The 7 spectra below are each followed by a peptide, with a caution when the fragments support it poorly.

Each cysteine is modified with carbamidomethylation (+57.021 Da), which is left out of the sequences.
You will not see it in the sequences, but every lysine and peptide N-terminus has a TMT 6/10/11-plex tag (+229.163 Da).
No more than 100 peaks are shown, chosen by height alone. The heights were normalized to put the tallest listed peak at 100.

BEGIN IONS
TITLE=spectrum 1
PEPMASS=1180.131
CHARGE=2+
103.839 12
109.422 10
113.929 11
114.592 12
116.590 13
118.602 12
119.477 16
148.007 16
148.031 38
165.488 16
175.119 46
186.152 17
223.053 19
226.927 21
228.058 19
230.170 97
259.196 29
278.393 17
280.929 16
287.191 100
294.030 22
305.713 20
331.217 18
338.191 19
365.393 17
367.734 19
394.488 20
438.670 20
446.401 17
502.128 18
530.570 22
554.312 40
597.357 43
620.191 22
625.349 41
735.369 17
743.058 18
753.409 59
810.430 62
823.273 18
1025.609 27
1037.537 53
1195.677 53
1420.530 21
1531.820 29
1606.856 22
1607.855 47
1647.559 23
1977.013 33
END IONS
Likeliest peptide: GPP[Oxidation]GAQGPP[Oxidation]GSP[Oxidation]GPLGIAGLTGAR
Est. probability: 35%
Other candidates: something else (prob. 65%)
Matched peaks: 287.191 = b1, 230.170 = whole tag, 810.430 = b7, 753.409 = b6, 1195.677 = y13, 175.119 = y1, 597.357 = a5, 625.349 = b5, 554.312 = b4, 1531.820 = y17-H2O, 259.196 = a1, 1025.609 = y11, 1606.856 = y18

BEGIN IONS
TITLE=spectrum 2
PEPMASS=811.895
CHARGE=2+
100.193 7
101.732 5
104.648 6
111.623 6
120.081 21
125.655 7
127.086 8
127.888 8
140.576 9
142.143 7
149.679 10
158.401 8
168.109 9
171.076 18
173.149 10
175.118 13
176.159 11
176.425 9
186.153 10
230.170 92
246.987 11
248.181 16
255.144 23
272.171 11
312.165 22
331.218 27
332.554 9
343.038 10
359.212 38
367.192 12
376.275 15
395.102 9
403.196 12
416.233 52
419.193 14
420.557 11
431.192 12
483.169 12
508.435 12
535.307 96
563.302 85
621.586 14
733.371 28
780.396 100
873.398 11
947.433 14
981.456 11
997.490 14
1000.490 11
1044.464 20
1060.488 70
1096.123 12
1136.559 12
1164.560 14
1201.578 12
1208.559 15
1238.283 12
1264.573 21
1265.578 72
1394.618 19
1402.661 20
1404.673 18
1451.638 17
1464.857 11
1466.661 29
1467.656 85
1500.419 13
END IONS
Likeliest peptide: EGFP[Oxidation]GPP[Oxidation]GFM[Oxidation]GPR
Est. probability: 65%
Other candidates: something else (prob. 35%)
Matched peaks: 535.307 = a3, 230.170 = whole tag, 563.302 = b3, 1060.488 = y10, 416.233 = b2, 359.212 = b1, 733.371 = b5, 331.218 = a1, 255.144 = y2-NH3, 312.165 = y3-NH3, 120.081 = immonium F, 1264.573 = y12, 947.433 = y9, 175.118 = y1, 1000.490 = b8, 272.171 = y2, 873.398 = y8-NH3

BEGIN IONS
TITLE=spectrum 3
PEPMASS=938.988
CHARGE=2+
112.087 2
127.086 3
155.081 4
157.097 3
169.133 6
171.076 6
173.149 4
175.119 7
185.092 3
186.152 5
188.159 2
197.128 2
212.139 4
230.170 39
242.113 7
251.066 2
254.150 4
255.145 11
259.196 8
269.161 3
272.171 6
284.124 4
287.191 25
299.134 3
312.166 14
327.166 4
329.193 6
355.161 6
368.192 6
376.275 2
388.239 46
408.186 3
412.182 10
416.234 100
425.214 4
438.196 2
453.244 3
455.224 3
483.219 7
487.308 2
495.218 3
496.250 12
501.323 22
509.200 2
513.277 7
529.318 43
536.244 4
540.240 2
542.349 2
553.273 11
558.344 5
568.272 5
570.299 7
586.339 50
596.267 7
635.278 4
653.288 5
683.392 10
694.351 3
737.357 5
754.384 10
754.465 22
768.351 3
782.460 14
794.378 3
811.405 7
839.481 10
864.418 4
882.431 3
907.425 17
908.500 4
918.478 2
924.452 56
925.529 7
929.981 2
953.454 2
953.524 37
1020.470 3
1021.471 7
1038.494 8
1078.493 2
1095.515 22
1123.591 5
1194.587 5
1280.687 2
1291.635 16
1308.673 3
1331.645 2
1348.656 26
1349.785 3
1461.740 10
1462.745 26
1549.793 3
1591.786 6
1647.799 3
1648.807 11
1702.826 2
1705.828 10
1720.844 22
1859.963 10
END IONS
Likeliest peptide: GELGPVGNP[Oxidation]GP[Oxidation]AGP[Oxidation]AGPR
Est. probability: 75%
Other candidates: something else (prob. 25%)
Matched peaks: 416.234 = b2, 924.452 = y10, 586.339 = b4, 388.239 = a2, 529.318 = b3, 230.170 = whole tag, 953.524 = b8, 1348.656 = y15, 287.191 = b1, 501.323 = a3, 1095.515 = y12, 754.465 = a6, 907.425 = y10-NH3, 1291.635 = y14, 782.460 = b6, 312.166 = y3-NH3, 496.250 = y5-NH3, 553.273 = y6-NH3, 255.145 = y2-NH3, 754.384 = y8, 1461.740 = y16, 683.392 = b5, 839.481 = b7, 412.182 = internal-P[Oxidation]GP[Oxidation]AG, 259.196 = a1, 1038.494 = y11, 570.299 = y6, 1021.471 = y11-NH3, 811.405 = y9, 513.277 = y5, 175.119 = y1, 242.113 = internal-GP[Oxidation]A, 925.529 = a8, 483.219 = internal-P[Oxidation]AGP[Oxidation]AG, 355.161 = internal-P[Oxidation]GP[Oxidation]A, 368.192 = internal-PVGN, 169.133 = internal-PV-CO, 272.171 = y2, 329.193 = y3, 171.076 = internal-P[Oxidation]G, 737.357 = y8-NH3, 1194.587 = y13, 1123.591 = b10, 558.344 = a4, 254.150 = internal-GPV, 155.081 = internal-GP, 284.124 = internal-P[Oxidation]GP[Oxidation], 127.086 = internal-GP-CO, 794.378 = y9-NH3, 299.134 = internal-GP[Oxidation]AG, 185.092 = internal-P[Oxidation]A, 157.097 = internal-VG, 112.087 = immonium R-NH3, 1078.493 = y12-NH3, 929.981 = precursor-H2O++, 197.128 = internal-PV

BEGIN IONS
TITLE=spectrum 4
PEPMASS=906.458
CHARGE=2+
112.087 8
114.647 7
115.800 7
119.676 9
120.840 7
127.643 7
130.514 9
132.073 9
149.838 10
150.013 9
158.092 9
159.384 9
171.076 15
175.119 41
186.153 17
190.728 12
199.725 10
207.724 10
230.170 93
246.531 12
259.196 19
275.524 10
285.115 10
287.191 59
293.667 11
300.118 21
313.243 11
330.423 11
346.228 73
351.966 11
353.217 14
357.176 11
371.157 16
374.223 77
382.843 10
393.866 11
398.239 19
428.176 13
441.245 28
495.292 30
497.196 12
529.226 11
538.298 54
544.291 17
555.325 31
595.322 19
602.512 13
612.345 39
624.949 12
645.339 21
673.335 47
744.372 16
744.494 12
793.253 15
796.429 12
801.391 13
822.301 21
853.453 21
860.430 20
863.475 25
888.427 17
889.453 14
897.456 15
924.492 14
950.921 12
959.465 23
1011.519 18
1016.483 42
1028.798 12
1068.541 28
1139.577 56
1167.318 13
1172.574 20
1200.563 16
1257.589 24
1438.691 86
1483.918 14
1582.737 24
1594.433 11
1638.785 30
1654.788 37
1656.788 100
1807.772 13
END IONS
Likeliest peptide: GSP[Oxidation]GEAGSAGP[Oxidation]AGPP[Oxidation]GLR
Est. probability: 75%
Other candidates: something else (prob. 25%)
Matched peaks: 230.170 = whole tag, 1438.691 = y16, 374.223 = b2, 346.228 = a2, 287.191 = b1, 1139.577 = y13, 538.298 = y5-NH3, 673.335 = b5, 1016.483 = b10, 175.119 = y1, 612.345 = y6, 555.325 = y5, 1068.541 = y12, 441.245 = y4-NH3, 1257.589 = b13, 959.465 = b9, 300.118 = internal-P[Oxidation]GE, 853.453 = y9, 645.339 = a5, 1172.574 = a12, 860.430 = a8, 259.196 = a1, 595.322 = y6-NH3, 1011.519 = y11, 888.427 = b8, 544.291 = b4, 371.157 = internal-P[Oxidation]GEA, 744.372 = b6, 1200.563 = b12, 897.456 = precursor-H2O++, 171.076 = internal-P[Oxidation]G, 924.492 = y10, 801.391 = b7, 428.176 = internal-P[Oxidation]GEAG, 796.429 = y8, 158.092 = y1-NH3, 112.087 = immonium R-NH3

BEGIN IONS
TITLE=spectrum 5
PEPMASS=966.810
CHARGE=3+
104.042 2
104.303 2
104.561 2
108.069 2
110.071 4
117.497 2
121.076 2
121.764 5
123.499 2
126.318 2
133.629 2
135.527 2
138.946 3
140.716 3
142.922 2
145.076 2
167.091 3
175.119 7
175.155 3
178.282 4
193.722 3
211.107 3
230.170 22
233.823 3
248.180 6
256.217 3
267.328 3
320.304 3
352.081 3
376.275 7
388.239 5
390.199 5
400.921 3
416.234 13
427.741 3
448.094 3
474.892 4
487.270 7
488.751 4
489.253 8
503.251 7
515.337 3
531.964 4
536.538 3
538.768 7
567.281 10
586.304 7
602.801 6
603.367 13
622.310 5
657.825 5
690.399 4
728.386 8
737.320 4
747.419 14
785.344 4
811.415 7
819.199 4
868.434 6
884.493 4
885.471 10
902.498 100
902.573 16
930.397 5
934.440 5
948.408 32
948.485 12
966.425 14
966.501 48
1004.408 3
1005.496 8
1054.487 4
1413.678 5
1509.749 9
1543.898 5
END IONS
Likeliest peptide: GEP[Oxidation]GPQGHAGAQGPP[Oxidation]GPP[Oxidation]GNNGSP[Oxidation]GGK
Est. probability: 60%
Other candidates: something else (prob. 40%)
Matched peaks: 230.170 = whole tag, 747.419 = y6, 416.234 = b2, 603.367 = y4, 567.281 = b10++, 1509.749 = y14, 1005.496 = b8, 503.251 = b8++, 586.304 = b4, 376.275 = y1, 811.415 = b6, 538.768 = b9++, 602.801 = b11++, 868.434 = b7, 388.239 = a2, 657.825 = b12-H2O++, 110.071 = immonium H, 690.399 = y5

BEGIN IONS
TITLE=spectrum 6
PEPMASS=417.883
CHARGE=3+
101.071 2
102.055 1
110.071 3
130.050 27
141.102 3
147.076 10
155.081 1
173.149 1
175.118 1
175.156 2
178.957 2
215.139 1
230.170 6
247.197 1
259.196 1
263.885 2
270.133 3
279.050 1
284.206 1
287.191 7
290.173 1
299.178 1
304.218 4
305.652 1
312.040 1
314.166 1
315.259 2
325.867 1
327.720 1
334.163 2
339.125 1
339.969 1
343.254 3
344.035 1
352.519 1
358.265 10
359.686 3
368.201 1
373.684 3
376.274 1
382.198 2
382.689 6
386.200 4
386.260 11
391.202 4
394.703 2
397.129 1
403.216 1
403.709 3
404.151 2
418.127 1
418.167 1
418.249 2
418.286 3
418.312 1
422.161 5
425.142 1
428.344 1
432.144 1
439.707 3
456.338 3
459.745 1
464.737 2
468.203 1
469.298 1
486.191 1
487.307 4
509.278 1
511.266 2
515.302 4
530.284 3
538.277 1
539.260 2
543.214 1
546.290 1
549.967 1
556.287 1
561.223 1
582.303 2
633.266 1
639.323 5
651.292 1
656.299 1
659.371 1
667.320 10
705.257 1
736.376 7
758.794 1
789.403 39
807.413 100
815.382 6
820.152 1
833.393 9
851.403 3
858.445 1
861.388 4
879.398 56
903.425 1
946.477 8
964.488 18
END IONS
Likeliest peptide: GVEAGPDLLQ with an aluminium ion in place of three protons (+23.958 Da); the site is not settled
Est. probability: 90%
Source protein: Predicted gene 20537 (Gm20537, G3UYK7)
Position in protein: 88-97
Taxon: Mus musculus
Matched peaks: 879.398 = b7, 386.260 = b2, 667.320 = b5, 358.265 = a2, 147.076 = y1, 287.191 = b1, 230.170 = whole tag, 639.323 = a5, 861.388 = b7-H2O, 851.403 = a7, 101.071 = immonium Q, 511.266 = a3, 539.260 = b3, 259.196 = a1

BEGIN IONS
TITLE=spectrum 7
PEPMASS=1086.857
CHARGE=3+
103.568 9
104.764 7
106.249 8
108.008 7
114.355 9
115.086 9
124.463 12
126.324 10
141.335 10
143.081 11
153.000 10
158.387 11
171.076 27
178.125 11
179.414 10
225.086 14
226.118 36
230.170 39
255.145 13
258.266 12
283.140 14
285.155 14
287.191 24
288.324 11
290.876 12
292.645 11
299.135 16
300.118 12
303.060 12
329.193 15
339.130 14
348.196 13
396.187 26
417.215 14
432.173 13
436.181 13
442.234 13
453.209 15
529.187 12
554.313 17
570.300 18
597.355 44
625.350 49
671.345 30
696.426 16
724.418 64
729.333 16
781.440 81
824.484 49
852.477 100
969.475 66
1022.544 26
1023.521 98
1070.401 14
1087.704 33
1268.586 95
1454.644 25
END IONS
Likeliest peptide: GPP[Oxidation]GAVGAP[Oxidation]GPQGFQGPAGEP[Oxidation]GEP[Oxidation]GQTGP[Oxidation]AGPR
Est. probability: 35%
Other candidates: something else (prob. 65%)
Matched peaks: 852.477 = b8, 1268.586 = y13, 781.440 = b7, 969.475 = y10, 724.418 = b6, 824.484 = a8, 625.350 = b5, 597.355 = a5, 230.170 = whole tag, 226.118 = internal-PQ, 671.345 = y7, 171.076 = internal-P[Oxidation]G, 1022.544 = b10, 396.187 = internal-P[Oxidation]GPQ, 1454.644 = y15, 287.191 = b1, 570.300 = y6, 554.313 = b4, 299.135 = internal-P[Oxidation]GQ, 696.426 = a6, 453.209 = internal-P[Oxidation]GPQG, 329.193 = y3, 285.155 = internal-GAVG, 283.140 = internal-GPQ, 255.145 = y2-NH3, 300.118 = internal-GEP[Oxidation], 143.081 = internal-P[Oxidation]G-CO

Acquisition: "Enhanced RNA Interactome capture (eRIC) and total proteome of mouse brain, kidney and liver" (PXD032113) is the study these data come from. Source organism: Mus musculus. Digestion protease: trypsin. MS instrument: Orbitrap Fusion Lumos.